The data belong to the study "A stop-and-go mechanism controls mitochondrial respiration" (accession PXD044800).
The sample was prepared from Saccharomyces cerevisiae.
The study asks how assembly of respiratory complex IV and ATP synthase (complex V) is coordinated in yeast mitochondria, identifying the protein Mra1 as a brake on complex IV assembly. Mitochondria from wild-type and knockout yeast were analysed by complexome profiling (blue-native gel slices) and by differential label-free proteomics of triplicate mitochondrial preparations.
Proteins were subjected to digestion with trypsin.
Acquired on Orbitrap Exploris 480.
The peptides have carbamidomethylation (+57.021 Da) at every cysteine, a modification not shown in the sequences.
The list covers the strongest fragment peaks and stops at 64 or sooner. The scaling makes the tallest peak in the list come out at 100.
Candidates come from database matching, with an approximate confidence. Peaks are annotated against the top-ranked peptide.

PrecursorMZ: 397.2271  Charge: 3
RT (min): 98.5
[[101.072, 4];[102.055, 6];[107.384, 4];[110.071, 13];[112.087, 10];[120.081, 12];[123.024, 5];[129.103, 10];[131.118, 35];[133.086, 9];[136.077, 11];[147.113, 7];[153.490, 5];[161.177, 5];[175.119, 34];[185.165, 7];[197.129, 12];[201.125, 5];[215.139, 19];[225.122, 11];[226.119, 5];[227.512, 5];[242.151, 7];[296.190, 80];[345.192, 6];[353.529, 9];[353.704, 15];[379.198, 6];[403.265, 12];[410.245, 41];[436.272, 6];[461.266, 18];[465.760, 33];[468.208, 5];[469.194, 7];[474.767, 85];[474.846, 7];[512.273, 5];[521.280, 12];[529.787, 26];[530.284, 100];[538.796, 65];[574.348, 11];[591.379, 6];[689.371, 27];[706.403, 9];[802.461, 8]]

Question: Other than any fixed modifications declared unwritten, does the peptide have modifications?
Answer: No, none to report.

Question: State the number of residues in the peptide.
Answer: Number of residues: 9.

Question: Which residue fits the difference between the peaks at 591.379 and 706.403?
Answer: A residue mass of 115.027, that of aspartate (D), matches the observed gap of 115.024.

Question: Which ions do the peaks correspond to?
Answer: 175.119 -> y1, 591.379 -> y4, 296.190 -> y4^2, 706.403 -> y5, 353.704 -> y5^2, 410.245 -> y6^2, 474.767 -> y7^2, 538.796 -> y8^2, 242.151 -> b2, 461.266 -> y3-NH3, 574.348 -> y4-NH3, 689.371 -> y5-NH3, 345.192 -> y5-NH3^2, 802.461 -> y6-NH3, 465.760 -> y7-H2O^2, 529.787 -> y8-H2O^2, 530.284 -> y8-NH3^2, 225.122 -> b2-NH3, 101.072 -> imm Q, 102.055 -> imm E, 112.087 -> imm R-NH3, 120.081 -> imm F

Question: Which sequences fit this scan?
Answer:
1) LQEIDLFRR - secure

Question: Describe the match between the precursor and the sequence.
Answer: Theoretical m/z 397.2278; mass error -1.7 ppm.